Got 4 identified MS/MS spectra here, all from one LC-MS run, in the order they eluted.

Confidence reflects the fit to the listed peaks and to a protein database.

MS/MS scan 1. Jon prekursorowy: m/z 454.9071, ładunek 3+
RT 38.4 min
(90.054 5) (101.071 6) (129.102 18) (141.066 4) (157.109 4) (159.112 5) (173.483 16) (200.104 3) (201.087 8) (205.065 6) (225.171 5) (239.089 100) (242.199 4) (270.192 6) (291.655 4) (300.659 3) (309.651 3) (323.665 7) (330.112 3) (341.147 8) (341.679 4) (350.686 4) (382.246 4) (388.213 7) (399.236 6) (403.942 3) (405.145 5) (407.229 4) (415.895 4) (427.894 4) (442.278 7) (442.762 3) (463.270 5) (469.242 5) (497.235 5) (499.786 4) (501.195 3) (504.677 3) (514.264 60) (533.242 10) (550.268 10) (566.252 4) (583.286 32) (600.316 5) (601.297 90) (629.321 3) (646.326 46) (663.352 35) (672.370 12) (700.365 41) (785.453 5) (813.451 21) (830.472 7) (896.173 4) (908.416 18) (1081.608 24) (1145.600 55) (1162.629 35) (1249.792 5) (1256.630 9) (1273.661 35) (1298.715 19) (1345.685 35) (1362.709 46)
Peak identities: y1 90.054, y5 550.268, y6 663.352, b2 270.192, b3 399.236, b4 514.264, b5 601.297, b6 700.365, b6++ 350.686, b7 813.451, b7++ 407.229, b9++ 499.786, b10 1145.600, b11 1273.661, y2-H2O 200.104, y2-NH3 201.087, y4-NH3 405.145, y5-NH3 533.242, y6-NH3 646.326, y6-NH3++ 323.665, b4-NH3 497.235, b5-H2O 583.286, b6-H2O++ 341.679, b10-CH4SO 1081.608, b11-NH3 1256.630, a2 242.199, a6 672.370, a7 785.453, parent 1362.709, GM(+15.99) internal 205.065, imm. Q 101.071
Plausible peptides:
- RLEDSVLKGM(+15.99)QA, very strong
Bonds covered: 9 of 11 | Organism: Homo sapiens | Stretches of unproven order: R1-L2, K8-G9

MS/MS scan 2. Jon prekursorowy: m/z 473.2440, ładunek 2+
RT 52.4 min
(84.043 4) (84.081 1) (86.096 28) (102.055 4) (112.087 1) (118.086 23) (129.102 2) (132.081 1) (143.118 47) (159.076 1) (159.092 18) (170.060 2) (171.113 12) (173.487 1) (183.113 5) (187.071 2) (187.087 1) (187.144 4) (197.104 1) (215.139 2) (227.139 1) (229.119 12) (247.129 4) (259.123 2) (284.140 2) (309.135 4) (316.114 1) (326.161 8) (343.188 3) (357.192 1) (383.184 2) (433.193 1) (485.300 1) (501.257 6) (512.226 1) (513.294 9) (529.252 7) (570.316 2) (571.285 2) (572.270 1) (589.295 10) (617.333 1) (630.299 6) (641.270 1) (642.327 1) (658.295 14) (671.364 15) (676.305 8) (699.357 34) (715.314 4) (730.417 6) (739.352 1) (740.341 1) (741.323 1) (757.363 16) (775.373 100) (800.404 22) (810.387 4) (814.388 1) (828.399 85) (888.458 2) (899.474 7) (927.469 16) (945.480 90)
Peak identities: y1 118.086, y2 247.129, y4 433.193, y5 589.295, y6 775.373, y7 888.458, b2 171.113, b3 357.192, b4 513.294, b5 570.316, b6 699.357, b7 828.399, y2-H2O 229.119, y5-H2O 571.285, y5-NH3 572.270, y6-H2O 757.363, b7-H2O 810.387, a2 143.118, a4 485.300, a6 671.364, a7 800.404, parent 945.480, GE-CO internal 159.076, GE internal 187.071, GEE internal 316.114, WR internal 343.188, WRGE internal 529.252, imm. E-H2O 84.043, imm. L/I 86.096, imm. E 102.055, imm. R-NH3 112.087, imm. W 159.092
Plausible peptides:
- GLWRGEEV, very strong
Bonds covered: 7 of 7 | Organism: Homo sapiens | Stretches of unproven order: none

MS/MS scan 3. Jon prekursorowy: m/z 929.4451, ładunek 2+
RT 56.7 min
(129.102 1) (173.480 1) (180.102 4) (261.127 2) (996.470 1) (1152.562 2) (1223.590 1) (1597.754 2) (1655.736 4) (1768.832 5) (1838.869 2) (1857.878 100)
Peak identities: y15 1597.754, b2 261.127, b8 996.470, b10 1152.562, b11 1223.590, b15 1655.736, b16 1768.832, parent 1857.878
Plausible peptides:
- LM(+15.99)YESEKVGVASSEELA, strong
Bonds covered: 6 of 16 | Organism: Homo sapiens | Stretches of unproven order: L1-M2, Y3-V8, G9-V10, S12-E15

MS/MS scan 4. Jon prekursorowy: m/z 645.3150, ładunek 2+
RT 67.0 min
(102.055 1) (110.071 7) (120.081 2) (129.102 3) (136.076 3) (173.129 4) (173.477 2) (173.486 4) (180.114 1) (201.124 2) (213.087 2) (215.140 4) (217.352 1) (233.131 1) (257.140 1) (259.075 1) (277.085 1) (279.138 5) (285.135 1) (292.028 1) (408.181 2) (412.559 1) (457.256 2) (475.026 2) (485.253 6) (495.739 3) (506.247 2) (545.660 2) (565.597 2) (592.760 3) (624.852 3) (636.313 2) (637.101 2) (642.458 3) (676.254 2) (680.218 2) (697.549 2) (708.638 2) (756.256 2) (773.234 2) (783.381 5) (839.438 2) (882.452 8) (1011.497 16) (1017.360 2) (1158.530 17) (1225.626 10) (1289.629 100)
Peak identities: y2 279.138, y3 408.181, b2 201.124, b4 485.253, b7 783.381, b8 882.452, b9 1011.497, b9++ 506.247, b10 1158.530, y2-CH4SO 215.140, a2 173.129, a4 457.256, parent-H2O++ 636.313, parent 1289.629, imm. E 102.055, imm. H 110.071, imm. F 120.081
Plausible peptides:
- SLFHPSNVEM(+15.99)L, very strong
Bonds covered: 6 of 10 | Organism: Homo sapiens | Stretches of unproven order: S1-L2, F3-H4, P5-N7

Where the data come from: The sample material stems from Homo sapiens. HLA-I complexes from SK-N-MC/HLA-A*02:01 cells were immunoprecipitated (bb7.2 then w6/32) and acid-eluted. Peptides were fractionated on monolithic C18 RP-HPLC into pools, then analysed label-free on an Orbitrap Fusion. These are peptides measured without any protease digest. The spectra were recorded on Orbitrap Fusion.